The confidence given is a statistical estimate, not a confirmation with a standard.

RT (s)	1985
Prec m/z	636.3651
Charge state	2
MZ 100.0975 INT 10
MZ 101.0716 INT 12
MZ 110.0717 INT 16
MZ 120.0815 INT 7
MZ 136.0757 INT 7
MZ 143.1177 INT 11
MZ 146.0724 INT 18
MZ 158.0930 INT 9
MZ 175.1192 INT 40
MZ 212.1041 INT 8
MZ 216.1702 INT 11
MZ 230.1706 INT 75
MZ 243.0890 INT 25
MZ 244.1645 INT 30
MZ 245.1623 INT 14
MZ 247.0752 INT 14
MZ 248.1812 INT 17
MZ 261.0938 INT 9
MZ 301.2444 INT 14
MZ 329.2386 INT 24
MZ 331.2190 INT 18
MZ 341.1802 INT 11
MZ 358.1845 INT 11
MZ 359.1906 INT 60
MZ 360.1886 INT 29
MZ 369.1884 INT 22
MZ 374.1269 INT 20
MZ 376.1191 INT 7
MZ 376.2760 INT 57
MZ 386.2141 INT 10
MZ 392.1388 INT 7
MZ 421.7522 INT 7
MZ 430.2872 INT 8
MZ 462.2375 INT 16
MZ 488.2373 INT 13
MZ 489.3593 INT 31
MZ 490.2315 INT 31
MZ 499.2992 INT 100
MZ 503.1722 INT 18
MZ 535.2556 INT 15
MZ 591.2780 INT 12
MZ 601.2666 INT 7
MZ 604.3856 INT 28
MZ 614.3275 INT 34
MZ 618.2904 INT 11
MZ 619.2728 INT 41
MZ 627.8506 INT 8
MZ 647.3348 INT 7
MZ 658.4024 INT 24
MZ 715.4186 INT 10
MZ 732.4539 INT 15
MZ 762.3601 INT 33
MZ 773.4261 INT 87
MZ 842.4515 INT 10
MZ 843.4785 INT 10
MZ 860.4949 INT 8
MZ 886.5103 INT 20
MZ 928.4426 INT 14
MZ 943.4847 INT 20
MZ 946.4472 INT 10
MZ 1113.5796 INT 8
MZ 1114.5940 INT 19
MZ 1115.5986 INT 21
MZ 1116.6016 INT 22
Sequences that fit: {"[+229.1629]-VTIDDLPNR": "99%"}
PTMs: a TMT 6/10/11-plex tag on the N-terminus; Mass error: +5.7 ppm; Matched intensity: 37%; Organism: Rattus norvegicus; Neutral mass: 1270.716 Da; Order taken from the database: I3-D4, P7-N8
Assigned peaks: 499.30: y4 | 773.43: b5 | 230.17: intact tag | 175.12: y1 | 614.33: y5 | 329.24: b1 | 658.40: b4 | 369.19: y3-NH3 | 886.51: b6 | 943.48: y8 | 301.24: a1 | 386.21: y3 | 158.09: y1-NH3 | 627.85: parent-NH3++ | 430.29: b2

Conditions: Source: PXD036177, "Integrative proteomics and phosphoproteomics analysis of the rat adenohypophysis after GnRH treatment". The specimen is from Rattus norvegicus. Recorded for this sample: material: adenohypophysis; multiplexed conditions: negative control and GnRH (gonadorelin) treated. Protease: trypsin. Acquired on Q Exactive HF with HCD.